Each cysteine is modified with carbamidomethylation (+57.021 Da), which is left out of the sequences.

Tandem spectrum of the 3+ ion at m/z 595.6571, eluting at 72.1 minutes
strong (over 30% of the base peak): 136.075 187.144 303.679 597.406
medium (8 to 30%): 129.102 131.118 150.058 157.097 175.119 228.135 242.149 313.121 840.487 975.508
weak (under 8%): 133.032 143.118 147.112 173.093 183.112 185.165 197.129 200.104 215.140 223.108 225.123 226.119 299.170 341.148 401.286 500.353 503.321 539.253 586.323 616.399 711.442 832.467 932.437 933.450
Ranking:
- VGAAISEGIM[Oxidation]ENPVIIR, almost certain, 99%
Mods: oxidation on M10
Chemical formula: C77H133N21O25S
Precursor error: -0.4 ppm
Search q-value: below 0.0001
Organism: Streptococcus mutans
Neutral mass: 1783.949 Da
Order not fixed by the main ion series: V1-G2, I5-M10
Annotated peaks: 597.406 y5, 129.102 a2, 175.119 y1, 840.487 y7, 228.135 b3, 157.097 b2, 401.286 y3, 711.442 y6, 299.170 b4, 500.353 y4, 200.104 GAA internal

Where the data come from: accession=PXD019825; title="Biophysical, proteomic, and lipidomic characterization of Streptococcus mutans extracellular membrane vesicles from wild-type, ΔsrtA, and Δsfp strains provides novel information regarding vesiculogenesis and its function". Origin (species): Streptococcus mutans serotype C. Experimental condition: material: cytoplasmic membrane; medium: Terleckyj defined medium; genotype: wild type. For digestion, trypsin was used. The measurements were made on Q Exactive HF.